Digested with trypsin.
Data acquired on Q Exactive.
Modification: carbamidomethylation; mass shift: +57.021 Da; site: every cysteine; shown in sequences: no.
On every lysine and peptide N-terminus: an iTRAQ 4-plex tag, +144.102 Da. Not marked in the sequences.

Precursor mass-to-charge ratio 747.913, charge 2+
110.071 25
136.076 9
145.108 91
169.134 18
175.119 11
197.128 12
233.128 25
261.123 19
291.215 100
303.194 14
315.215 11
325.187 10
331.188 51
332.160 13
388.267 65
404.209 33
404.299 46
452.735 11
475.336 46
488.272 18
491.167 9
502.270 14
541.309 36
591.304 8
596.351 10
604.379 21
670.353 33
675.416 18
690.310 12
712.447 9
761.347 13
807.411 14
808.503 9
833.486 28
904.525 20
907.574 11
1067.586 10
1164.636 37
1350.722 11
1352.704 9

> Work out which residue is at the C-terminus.
That is lysine (K).

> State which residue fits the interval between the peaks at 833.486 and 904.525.
The difference is 71.039, which corresponds to alanine (A), residue mass 71.037.

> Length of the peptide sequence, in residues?
The peptide has 11 residues.

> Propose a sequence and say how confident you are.
WPYAGTAEAIK
How sure: almost certain

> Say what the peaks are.
mz,ion
291.215,y1
145.108,tag ion
331.188,b1
475.336,y3
404.299,y2
1164.636,y10
833.486,y7
233.128,internal PY-CO
604.379,y4
904.525,y8
261.123,internal PY
675.416,y5
303.194,a1
332.160,internal PYA
1067.586,y9
136.076,imm. Y
591.304,b3

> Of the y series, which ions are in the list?
y1, y2, y3, y4, y5, y7, y8, y9 and y10.

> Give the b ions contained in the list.
b1 and b3.

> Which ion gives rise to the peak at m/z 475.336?
m/z 475.336 is assigned as y3, that is, the last 3 residues (AIK), charge 1+.